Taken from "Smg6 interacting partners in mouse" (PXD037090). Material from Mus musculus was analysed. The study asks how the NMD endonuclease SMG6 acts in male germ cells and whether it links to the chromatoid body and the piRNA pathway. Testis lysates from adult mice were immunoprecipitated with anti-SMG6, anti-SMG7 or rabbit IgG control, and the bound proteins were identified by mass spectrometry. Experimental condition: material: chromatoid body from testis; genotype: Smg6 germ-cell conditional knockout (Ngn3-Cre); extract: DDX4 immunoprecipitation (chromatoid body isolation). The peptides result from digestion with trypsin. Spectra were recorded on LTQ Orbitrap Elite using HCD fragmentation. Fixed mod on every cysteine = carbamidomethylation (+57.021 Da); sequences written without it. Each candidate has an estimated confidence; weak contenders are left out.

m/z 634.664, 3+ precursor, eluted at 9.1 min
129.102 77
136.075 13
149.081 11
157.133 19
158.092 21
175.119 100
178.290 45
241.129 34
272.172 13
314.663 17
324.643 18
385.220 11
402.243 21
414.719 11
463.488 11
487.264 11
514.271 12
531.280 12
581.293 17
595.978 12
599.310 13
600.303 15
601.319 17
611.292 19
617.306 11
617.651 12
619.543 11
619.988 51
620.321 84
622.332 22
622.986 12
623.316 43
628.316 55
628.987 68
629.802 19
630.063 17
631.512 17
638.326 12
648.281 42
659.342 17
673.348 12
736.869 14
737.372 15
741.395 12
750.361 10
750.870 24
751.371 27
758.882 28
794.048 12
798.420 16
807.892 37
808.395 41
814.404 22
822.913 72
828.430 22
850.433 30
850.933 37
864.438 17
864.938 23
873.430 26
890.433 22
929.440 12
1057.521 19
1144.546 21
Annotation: y1-NH3 158.092; y1 175.119; b2-NH3 241.129; b5++ 314.663; y3-NH3 385.220; y3 402.243; b7++ 414.719; b4 514.271; y4 531.280; y9++ 581.293; b5-NH3 611.292; b5 628.316; p-NH3+++ 628.987; y5 659.342; b6 741.395; y12-NH3++ 750.361; b12++ 750.870; b12++ 13C 751.371; y12++ 758.882; y6-NH3 798.420; b13++ 807.892; b13++ 13C 808.395; y13-NH3++ 814.404; y13++ 822.913; b7 828.430; b14++ 864.438; b14++ 13C 864.938; y8-NH3 1057.521; y9-NH3 1144.546
Assignment: TRQQNISMQRQENLR
Reliability: very high
Could also be: nothing close
Modified residues: none
Share of listed intensity explained: 50%
Protein match: Pericentriolar material 1 protein (Pcm1, Q9R0L6)
Protein positions: 968-982
Protein's organism: Mus musculus
Precursor neutral mass: 1900.970 Da